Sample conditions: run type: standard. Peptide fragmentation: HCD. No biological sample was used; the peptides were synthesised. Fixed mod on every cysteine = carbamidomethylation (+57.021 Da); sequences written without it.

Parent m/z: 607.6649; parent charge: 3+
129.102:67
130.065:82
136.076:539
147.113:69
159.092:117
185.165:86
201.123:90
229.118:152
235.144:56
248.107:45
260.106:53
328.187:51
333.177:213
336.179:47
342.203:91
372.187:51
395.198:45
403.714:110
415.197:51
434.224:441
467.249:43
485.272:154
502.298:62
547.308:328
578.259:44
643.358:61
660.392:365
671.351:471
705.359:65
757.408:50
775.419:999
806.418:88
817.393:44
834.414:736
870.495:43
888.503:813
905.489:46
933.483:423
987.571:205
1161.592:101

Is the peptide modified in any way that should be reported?
Nope.

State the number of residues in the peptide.
Number of residues: 15.

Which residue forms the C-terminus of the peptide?
Lysine, K.

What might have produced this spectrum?
KQDIWYVIDLLTGEK (prob. 0.99)

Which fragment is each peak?
147.113 [y1]; 333.177 [y3]; 434.224 [y4]; 547.308 [y5]; 660.392 [y6]; 775.419 [y7]; 888.503 [y8]; 987.571 [y9]; 372.187 [b3]; 485.272 [b4]; 671.351 [b5]; 336.179 [b5^2]; 834.414 [b6]; 933.483 [b7]; 467.249 [b7^2]; 1161.592 [b9]; 129.102 [y1-18]; 757.408 [y7-18]; 870.495 [y8-18]; 817.393 [b6-17]; 643.358 [a5]; 806.418 [a6]; 905.489 [a7]; 201.123 [internal-DI-28]; 229.118 [internal-DI]; 328.187 [internal-VID]; 342.203 [internal-IDL]; 415.197 [internal-DIW]; 578.259 [internal-DIWY]; 136.076 [imm. Y]; 159.092 [imm. W]